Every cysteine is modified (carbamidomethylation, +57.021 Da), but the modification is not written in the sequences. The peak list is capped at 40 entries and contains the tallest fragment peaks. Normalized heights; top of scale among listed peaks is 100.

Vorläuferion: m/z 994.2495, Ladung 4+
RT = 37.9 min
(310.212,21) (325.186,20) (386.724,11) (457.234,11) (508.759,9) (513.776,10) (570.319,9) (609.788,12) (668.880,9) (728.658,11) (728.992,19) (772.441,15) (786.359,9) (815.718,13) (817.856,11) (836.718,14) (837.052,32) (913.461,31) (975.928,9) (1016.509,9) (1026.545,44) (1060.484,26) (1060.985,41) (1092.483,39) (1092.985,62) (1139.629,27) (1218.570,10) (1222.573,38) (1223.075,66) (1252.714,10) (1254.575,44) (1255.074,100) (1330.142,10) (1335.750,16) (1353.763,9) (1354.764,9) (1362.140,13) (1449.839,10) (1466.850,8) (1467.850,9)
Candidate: KIDEELNAILLTIPNIPHESVPM[Oxidation]GDSDEDNVEVRR
Assignment confidence: probable, 90%
Mods: oxidation on M23 | Elemental formula: C169H277N47O61S | Precursor error: -1.3 ppm | Bond coverage: 11 of 34 | Species: Acetivibrio thermocellus | Measured neutral mass: 3972.969 Da | Residues whose order the peaks leave open: K1-A8, P14-I16, P17-V21, P22-D25, S26-D27, E28-D29, N30-R35
Peak labels: {"325.186": "internal IPN", "386.724": "y6²⁺", "457.234": "b8²⁺", "508.759": "y8²⁺", "513.776": "b9²⁺", "570.319": "b10²⁺", "609.788": "y10²⁺", "728.658": "y19³⁺", "728.992": "y19³⁺ M+1", "772.441": "y6", "817.856": "y14²⁺", "836.718": "y22³⁺", "837.052": "y22³⁺ M+1", "913.461": "b8", "1016.509": "y8", "1026.545": "b9", "1060.484": "y19-CH4SO²⁺", "1060.985": "y19-CH4SO²⁺ M+1", "1092.483": "y19²⁺", "1092.985": "y19²⁺ M+1", "1139.629": "b10", "1218.570": "y10", "1222.573": "y22-CH4SO²⁺", "1223.075": "y22-CH4SO²⁺ M+1", "1252.714": "b11", "1254.575": "y22²⁺", "1255.074": "y22²⁺ M+1", "1335.750": "b12-H2O", "1353.763": "b12", "1354.764": "b12 M+1", "1466.850": "b13", "1467.850": "b13 M+1"}

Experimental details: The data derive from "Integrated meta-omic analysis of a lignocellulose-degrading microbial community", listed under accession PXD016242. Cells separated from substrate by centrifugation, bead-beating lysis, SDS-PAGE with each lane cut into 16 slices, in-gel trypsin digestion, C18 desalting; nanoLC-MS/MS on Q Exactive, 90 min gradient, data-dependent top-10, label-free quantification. Sample details: organism: SEM1b microbial consortium (Ruminiclostridium thermocellum, Coprothermobacter proteolyticus, Methanothermobacter thermautotrophicus and others); material: cells from culture; medium: spruce cellulose medium; time: 18 h. The protein sample was treated with trypsin for digestion. The mass spectrometer used was Q Exactive, with HCD as the fragmentation method.